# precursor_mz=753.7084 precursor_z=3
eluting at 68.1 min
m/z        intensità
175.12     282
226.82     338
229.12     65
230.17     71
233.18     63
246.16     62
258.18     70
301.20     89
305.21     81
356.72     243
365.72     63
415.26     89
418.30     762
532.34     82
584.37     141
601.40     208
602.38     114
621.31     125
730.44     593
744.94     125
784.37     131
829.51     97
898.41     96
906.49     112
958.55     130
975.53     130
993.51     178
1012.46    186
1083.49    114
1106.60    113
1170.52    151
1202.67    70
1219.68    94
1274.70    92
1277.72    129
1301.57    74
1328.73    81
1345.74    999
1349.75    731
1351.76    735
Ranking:
- [+304.2071]-LPSQVEMSANNYNNFAR, 99%
Modified residues: a TMTpro tag on the N-terminus
Chemical formula: C91[13C]7H152N26[15N]2O31S
Precursor error: -1.8 ppm
Share of listed intensity explained: 39%
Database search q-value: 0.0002
Organism: Bdellovibrio bacteriovorus
Precursor neutral mass: 2258.103 Da
Order taken from the database: P2-S3, N13-F15
Ions assigned: 418.30 -> b1; 730.44 -> b4; 175.12 -> y1; 1012.46 -> y8; 1170.52 -> y10; 584.37 -> b3-H2O; 784.37 -> y6; 958.55 -> b6; 621.31 -> y5; 602.38 -> b3; 1083.49 -> y9; 829.51 -> b5; 898.41 -> y7; 305.21 -> whole tag; 1301.57 -> y11; 246.16 -> y2
Looks chimeric with: [+304.2071]-GGISTGESILLR, 2+, precursor 753.94. Ions: 532.34 -> b3; 601.40 -> y5; 906.49 -> b7; 993.51 -> b8; 1106.60 -> b9; 1219.68 -> b10

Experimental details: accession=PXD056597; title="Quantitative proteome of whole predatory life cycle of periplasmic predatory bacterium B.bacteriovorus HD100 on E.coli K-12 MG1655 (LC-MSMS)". The sample derives from Bdellovibrio bacteriovorus HD100. Experimental condition: strain: HD100 and K-12 MG1655; material: cell pellet; genotype: wild type; medium: Ca/HEPES buffer. Digest: trypsin. What were the spectra measured on? Orbitrap Fusion Lumos.